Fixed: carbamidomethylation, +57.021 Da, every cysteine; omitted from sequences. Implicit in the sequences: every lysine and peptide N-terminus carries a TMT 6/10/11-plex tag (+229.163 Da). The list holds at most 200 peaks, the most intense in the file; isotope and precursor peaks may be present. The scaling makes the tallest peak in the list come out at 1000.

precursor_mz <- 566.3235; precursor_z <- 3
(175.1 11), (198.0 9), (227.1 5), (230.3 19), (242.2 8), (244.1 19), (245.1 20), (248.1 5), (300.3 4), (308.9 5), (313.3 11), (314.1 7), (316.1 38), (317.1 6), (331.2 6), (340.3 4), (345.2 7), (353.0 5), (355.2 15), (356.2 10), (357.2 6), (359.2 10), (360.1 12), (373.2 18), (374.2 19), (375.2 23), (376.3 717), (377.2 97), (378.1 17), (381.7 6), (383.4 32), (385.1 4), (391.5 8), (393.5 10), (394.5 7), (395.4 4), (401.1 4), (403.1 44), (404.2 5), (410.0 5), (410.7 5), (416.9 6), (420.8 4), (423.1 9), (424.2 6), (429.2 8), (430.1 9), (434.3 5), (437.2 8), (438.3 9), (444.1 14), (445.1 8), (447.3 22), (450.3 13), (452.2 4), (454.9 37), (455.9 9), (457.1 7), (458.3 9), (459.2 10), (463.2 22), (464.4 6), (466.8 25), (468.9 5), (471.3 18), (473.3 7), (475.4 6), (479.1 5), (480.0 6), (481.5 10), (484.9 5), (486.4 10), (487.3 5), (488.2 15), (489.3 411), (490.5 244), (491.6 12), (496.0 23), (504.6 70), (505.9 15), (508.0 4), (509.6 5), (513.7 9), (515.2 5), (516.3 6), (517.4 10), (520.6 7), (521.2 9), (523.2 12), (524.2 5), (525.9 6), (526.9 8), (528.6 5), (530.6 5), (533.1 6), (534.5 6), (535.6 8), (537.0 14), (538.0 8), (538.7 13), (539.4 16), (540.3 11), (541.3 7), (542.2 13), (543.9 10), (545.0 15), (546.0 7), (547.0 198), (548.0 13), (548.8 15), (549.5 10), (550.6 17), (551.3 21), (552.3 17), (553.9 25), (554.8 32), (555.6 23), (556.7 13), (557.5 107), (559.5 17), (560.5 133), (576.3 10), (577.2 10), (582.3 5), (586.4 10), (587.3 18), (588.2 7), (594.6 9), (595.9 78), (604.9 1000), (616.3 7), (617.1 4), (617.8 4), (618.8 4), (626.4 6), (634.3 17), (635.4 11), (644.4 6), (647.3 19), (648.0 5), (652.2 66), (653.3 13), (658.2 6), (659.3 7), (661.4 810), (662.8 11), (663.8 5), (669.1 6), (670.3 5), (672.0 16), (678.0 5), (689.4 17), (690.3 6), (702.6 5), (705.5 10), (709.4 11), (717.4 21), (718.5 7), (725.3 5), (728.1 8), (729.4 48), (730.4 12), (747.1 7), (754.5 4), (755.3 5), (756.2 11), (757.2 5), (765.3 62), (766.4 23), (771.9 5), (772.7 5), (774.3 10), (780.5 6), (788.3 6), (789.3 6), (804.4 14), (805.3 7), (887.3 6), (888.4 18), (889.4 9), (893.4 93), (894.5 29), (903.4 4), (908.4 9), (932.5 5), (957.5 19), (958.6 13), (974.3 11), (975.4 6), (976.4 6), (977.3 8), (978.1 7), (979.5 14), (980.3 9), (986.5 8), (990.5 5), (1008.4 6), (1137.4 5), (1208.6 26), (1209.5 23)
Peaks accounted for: 376.3 -> y1 +K | 489.3 -> y2 +I | 245.1 -> y2++ | 403.1 -> y5++ +DEA | 466.8 -> y6++ +Q | 551.3 -> b3 +GYT | 652.2 -> b4 +T | 765.3 -> b5 +L | 383.4 -> b5++ | 893.4 -> b6 +Q | 447.3 -> b6++ | 504.6 -> b7++ +D | 1208.6 -> b9 +EA | 604.9 -> b9++ | 661.4 -> b10++ +I | 496.0 -> b7-H2O++ | 595.9 -> b9-H2O++ | 377.2 -> y1 isotope | 653.3 -> b4 isotope | 766.4 -> b5 isotope | 894.5 -> b6 isotope | 1209.5 -> b9 isotope
Best hit: GYTTLQDEAIK
Estimated probability: 0.99
Precursor mass error: +2.2 ppm
Explained intensity: 61%
Bonds covered: 7 of 10
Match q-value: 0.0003
Source protein: Unconventional myosin-X (MYO10, Q9HD67)
Taxon: Homo sapiens
Order not fixed by the main ion series: G1-T3, E8-A9

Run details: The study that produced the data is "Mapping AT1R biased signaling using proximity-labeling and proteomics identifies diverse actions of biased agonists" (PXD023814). This one is from Homo sapiens. Experimental condition: material: cells (streptavidin-enriched proximity-labeled proteins); genotype: doxycycline-inducible AT1R-APEX overexpression; extract: biotin-streptavidin enrichment; method: TMT multiplexed labeling, Orbitrap. Proteins were digested with trypsin. Fragmentation technique: CID. MS2 resolution: low (0.5 m/z tolerance).